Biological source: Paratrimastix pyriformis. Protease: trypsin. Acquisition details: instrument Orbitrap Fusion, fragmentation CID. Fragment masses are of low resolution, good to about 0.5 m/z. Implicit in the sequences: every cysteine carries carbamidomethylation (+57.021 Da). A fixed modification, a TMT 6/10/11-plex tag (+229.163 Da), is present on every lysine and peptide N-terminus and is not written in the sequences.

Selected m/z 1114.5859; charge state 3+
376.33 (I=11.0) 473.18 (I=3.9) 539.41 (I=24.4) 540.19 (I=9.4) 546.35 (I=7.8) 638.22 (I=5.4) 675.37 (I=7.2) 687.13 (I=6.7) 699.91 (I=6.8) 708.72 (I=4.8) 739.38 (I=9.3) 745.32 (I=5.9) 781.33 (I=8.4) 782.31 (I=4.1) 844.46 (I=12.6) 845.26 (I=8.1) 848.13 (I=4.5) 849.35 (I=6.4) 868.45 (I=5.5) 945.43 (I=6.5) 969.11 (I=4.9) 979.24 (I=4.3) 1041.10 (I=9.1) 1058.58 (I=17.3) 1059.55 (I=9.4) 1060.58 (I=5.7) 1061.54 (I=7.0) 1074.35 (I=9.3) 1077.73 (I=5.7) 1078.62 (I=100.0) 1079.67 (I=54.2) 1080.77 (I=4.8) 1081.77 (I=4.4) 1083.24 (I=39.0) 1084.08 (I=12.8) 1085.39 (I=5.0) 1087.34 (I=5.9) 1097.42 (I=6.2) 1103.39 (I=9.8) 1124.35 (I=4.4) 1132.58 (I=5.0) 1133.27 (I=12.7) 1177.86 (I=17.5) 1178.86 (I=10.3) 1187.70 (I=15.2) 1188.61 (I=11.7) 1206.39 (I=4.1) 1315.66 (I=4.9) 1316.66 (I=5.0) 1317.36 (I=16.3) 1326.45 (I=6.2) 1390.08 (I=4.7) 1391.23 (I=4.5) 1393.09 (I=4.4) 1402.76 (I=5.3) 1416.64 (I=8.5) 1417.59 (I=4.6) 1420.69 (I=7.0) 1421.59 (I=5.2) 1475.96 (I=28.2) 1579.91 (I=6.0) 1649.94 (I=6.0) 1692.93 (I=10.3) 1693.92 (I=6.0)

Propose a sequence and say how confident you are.
DTVAEVTLEQTYLNDNEVPIETVYK
Probability correct: 99%

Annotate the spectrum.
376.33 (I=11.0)[y1] 473.18 (I=3.9)[?] 539.41 (I=24.4)[y2] 540.19 (I=9.4)[?] 546.35 (I=7.8)[?] 638.22 (I=5.4)[?] 675.37 (I=7.2)[?] 687.13 (I=6.7)[?] 699.91 (I=6.8)[?] 708.72 (I=4.8)[?] 739.38 (I=9.3)[y4] 745.32 (I=5.9)[b5] 781.33 (I=8.4)[b12-H2O++] 782.31 (I=4.1)[?] 844.46 (I=12.6)[b6] 845.26 (I=8.1)[?] 848.13 (I=4.5)[?] 849.35 (I=6.4)[?] 868.45 (I=5.5)[y5] 945.43 (I=6.5)[b7] 969.11 (I=4.9)[?] 979.24 (I=4.3)[?] 1041.10 (I=9.1)[?] 1058.58 (I=17.3)[b8] 1059.55 (I=9.4)[b8 13C] 1060.58 (I=5.7)[?] 1061.54 (I=7.0)[y7-NH3] 1074.35 (I=9.3)[?] 1077.73 (I=5.7)[?] 1078.62 (I=100.0)[y7] 1079.67 (I=54.2)[y7 13C] 1080.77 (I=4.8)[?] 1081.77 (I=4.4)[?] 1083.24 (I=39.0)[b17++] 1084.08 (I=12.8)[?] 1085.39 (I=5.0)[?] 1087.34 (I=5.9)[?] 1097.42 (I=6.2)[?] 1103.39 (I=9.8)[?] 1124.35 (I=4.4)[?] 1132.58 (I=5.0)[b18++] 1133.27 (I=12.7)[?] 1177.86 (I=17.5)[y8] 1178.86 (I=10.3)[y8 13C] 1187.70 (I=15.2)[b9] 1188.61 (I=11.7)[b9 13C] 1206.39 (I=4.1)[?] 1315.66 (I=4.9)[b10] 1316.66 (I=5.0)[b10 13C] 1317.36 (I=16.3)[?] 1326.45 (I=6.2)[?] 1390.08 (I=4.7)[?] 1391.23 (I=4.5)[?] 1393.09 (I=4.4)[?] 1402.76 (I=5.3)[?] 1416.64 (I=8.5)[b11] 1417.59 (I=4.6)[b11 13C] 1420.69 (I=7.0)[y10] 1421.59 (I=5.2)[y10 13C] 1475.96 (I=28.2)[?] 1579.91 (I=6.0)[b12] 1649.94 (I=6.0)[y12] 1692.93 (I=10.3)[b13] 1693.92 (I=6.0)[b13 13C]

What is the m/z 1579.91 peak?
Assignment for m/z 1579.91: b12, i.e. the first 12 residues (DTVAEVTLEQTY), charge 1+.